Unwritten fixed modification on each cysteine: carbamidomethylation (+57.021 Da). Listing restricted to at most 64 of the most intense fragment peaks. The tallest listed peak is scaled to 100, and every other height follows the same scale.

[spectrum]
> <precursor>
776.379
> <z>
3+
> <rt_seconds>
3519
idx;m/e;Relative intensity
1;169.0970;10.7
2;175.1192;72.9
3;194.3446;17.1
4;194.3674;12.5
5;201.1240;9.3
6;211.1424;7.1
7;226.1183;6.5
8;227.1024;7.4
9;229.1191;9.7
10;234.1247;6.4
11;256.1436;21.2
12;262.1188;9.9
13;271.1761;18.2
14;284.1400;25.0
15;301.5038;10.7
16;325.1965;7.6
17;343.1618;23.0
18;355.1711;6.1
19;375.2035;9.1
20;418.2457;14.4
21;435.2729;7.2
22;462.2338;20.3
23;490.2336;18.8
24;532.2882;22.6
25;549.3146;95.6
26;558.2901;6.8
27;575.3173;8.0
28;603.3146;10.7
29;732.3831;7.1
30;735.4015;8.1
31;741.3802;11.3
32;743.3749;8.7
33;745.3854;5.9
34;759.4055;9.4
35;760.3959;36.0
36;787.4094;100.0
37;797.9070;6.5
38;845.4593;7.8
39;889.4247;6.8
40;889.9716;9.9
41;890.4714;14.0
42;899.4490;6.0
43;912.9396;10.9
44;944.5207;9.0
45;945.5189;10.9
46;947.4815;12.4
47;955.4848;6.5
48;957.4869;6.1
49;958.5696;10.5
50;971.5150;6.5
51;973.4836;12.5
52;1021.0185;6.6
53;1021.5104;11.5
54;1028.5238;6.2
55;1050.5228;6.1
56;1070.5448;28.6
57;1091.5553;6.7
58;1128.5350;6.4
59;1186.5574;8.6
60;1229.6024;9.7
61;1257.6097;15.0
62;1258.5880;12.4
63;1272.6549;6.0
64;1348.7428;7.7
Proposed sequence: GGDGFDALRPAEAPWPARPFEA, 0.90
Modifications: none
Formula: C106H151N29O31
Monoisotopic mass: 2326.1131 Da
Cleavages seen: 9 of 21
Residues the ladder does not order: G1-G4, A7-L8, P10-E12, P16-A22
Peak assignments:
internal RPA	325.1965
y7	787.4094
y14 2+	797.9070
y15-H2O 2+	845.4593
b9	889.4247
y16 2+	889.9716
y16 2+ iso1	890.4714
y17 2+	947.4815
y8-H2O	955.4848
y8	973.4836
y18 2+	1021.0185
y9	1070.5448
b12	1186.5574
b13	1257.6097

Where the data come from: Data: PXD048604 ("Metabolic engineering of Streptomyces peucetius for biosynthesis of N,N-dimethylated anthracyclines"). Sample origin: Streptomyces peucetius subsp. caesius. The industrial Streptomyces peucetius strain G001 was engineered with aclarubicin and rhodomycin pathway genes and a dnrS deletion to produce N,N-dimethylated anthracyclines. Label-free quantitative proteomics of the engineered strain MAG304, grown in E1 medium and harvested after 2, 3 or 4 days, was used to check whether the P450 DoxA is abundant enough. Digestion enzyme: trypsin. Fragmentation: HCD; instrument: Q Exactive HF.